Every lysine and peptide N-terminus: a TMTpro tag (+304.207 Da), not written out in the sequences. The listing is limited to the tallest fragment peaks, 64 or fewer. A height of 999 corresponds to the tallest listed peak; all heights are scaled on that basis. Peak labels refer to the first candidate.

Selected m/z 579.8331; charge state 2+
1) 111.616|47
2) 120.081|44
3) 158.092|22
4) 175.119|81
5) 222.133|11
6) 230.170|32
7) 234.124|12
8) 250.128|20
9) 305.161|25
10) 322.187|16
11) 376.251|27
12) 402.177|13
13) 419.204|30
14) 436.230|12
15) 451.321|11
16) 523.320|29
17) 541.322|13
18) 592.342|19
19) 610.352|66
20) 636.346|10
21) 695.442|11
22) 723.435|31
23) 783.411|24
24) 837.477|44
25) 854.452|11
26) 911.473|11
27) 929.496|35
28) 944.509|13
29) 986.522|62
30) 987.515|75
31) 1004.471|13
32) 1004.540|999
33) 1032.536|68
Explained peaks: 175.119 [y1], 322.187 [y2], 436.230 [y3], 636.346 [y5], 783.411 [y6], 376.251 [b1], 523.320 [b2], 610.352 [b3], 723.435 [b4], 837.477 [b5], 158.092 [y1-17], 305.161 [y2-17], 419.204 [y3-17], 592.342 [b3-18], 695.442 [a4], 120.081 [imm F]
Rank 1: AFSINFR (prob. 99%)
Mods: only the fixed ones
Backbone bonds with an ion: 6 of 6
Protein match: Alpha-1-antiproteinase (SERPINA1, P34955)
Taxon: Bos taurus
Order not fixed by the main ion series: none

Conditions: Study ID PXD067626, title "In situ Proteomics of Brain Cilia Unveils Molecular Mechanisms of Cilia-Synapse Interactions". The origin of the sample is Mus musculus. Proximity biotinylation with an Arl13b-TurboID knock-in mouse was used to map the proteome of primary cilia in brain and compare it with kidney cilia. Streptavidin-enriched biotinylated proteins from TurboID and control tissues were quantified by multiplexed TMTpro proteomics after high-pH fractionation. Sample conditions: extract: streptavidin-enriched biotinylated proteins; fraction: fraction 2. Peptides were produced with trypsin as the protease. The peptide ions were fragmented by HCD.